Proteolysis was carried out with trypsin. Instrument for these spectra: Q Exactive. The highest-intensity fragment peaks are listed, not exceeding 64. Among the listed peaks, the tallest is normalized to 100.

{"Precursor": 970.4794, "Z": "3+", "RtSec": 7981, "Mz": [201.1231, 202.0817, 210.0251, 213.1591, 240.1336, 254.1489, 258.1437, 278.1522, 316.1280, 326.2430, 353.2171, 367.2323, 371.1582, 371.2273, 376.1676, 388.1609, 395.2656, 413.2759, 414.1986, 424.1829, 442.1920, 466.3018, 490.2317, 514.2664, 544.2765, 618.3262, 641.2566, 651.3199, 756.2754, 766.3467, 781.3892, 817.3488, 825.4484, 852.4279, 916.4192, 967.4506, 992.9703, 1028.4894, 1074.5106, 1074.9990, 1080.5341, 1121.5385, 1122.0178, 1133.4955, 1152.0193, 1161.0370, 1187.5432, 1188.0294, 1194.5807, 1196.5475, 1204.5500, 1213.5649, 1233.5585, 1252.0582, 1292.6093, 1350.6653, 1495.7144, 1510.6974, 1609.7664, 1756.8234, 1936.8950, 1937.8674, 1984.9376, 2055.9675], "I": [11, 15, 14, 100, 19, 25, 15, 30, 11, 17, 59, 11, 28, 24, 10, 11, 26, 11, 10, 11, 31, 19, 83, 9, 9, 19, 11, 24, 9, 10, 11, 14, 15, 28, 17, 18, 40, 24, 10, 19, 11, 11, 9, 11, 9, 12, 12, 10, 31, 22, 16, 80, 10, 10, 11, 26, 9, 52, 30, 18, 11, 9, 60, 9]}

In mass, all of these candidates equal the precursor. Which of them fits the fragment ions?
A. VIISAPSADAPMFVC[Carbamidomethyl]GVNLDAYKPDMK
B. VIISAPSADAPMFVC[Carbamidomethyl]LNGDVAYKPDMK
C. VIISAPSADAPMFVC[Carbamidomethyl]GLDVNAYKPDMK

Answer: A

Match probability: 0.99
Marked peaks:
internal-IS	201.1231
b_2	213.1591
y_2	278.1522
b_3	326.2430
internal-PSAD	371.1582
internal-PMF	376.1676
b_4-H2O	395.2656
b_4	413.2759
internal-NLDA	414.1986
internal-PSADA	442.1920
b_5-H2O	466.3018
y_4	490.2317
y_5	618.3262
y_6	781.3892
y_7	852.4279
y_8	967.4506
y_17²⁺	992.9703
y_18²⁺	1028.4894
y_9	1080.5341
y_10	1194.5807
y_22-H2O²⁺	1204.5500
y_22²⁺	1213.5649
y_24²⁺	1292.6093
y_12	1350.6653
y_13	1510.6974
y_14	1609.7664
y_15	1756.8234
y_17	1984.9376
y_18	2055.9675